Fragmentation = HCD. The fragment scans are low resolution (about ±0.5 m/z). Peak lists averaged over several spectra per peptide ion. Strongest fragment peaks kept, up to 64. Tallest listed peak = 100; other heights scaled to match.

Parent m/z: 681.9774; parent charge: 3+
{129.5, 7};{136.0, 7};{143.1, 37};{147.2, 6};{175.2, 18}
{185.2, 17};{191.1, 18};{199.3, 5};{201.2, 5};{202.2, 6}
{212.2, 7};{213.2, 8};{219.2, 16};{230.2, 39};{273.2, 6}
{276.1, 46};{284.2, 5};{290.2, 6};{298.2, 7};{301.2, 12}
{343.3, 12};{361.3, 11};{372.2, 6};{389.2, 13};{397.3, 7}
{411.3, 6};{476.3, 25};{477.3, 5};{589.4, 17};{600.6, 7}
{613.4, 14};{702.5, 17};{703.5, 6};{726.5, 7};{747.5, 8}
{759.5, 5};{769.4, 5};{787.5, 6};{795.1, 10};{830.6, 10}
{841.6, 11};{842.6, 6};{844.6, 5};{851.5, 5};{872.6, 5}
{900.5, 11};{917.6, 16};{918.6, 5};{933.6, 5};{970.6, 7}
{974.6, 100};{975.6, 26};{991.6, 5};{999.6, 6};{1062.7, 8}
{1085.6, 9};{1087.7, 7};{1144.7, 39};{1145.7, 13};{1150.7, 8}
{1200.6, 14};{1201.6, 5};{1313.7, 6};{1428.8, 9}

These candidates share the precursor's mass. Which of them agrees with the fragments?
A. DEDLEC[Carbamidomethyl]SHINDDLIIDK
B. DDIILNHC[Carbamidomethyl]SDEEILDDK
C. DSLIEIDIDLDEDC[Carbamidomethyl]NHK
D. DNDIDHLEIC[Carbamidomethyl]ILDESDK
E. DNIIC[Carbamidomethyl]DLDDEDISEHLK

E, sequence DNIIC[Carbamidomethyl]DLDDEDISEHLK. b and y ions that find a matching peak: 4 for A, 2 for B, 5 for C, 6 for D and 17 for E.

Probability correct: 99%
Annotation: 147.2: y1 | 397.3: y3 | 199.3: y3++ | 613.4: y5 | 726.5: y6 | 841.6: y7 | 970.6: y8 | 1085.6: y9 | 1200.6: y10 | 1313.7: y11 | 1428.8: y12 | 795.1: y13++ | 851.5: y14++ | 230.2: b2 | 343.3: b3 | 212.2: b2-H2O | 213.2: b2-NH3 | 202.2: a2 | 842.6: y7 isotope | 1201.6: y10 isotope